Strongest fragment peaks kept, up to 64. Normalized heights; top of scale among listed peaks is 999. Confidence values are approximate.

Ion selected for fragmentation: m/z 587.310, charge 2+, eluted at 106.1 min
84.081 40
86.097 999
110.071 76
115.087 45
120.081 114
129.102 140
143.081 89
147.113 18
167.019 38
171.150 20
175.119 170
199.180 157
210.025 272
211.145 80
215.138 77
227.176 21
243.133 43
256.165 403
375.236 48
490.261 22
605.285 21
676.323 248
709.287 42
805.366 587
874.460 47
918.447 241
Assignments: 86.097: imm. L/I, 805.366: y7, 256.165: b3, 676.323: y6, 918.447: y8, 175.119: y1, 199.180: internal LI-28, 143.081: b2, 215.138: internal IE-28, 375.236: y3, 115.087: a2, 243.133: internal IE, 490.261: y4, 605.285: y5, 227.176: internal LI
Sequence: AALIEADDSLR (confident)
Modified residues: none
Chemical formula: C49H84N14O19
Calculated monoisotopic mass: 1172.6037 Da
Bond coverage: 8 of 10
Protein: Isocitrate dehydrogenase [NADP] (idh, Q88FS1)
Position in protein: 188-198
Order not fixed by the main ion series: S9-L10

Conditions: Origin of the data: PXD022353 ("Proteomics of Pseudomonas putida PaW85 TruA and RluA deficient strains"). The sample comes from Pseudomonas putida KT2440. Recorded for this sample: strain: PaW85 (KT2440 isogenic); material: whole cells; genotype: truA deletion; medium: M9 glucose + casamino acids; time: mid-log phase. The peptides come from proteins digested with trypsin. The spectra were recorded on LTQ Orbitrap XL.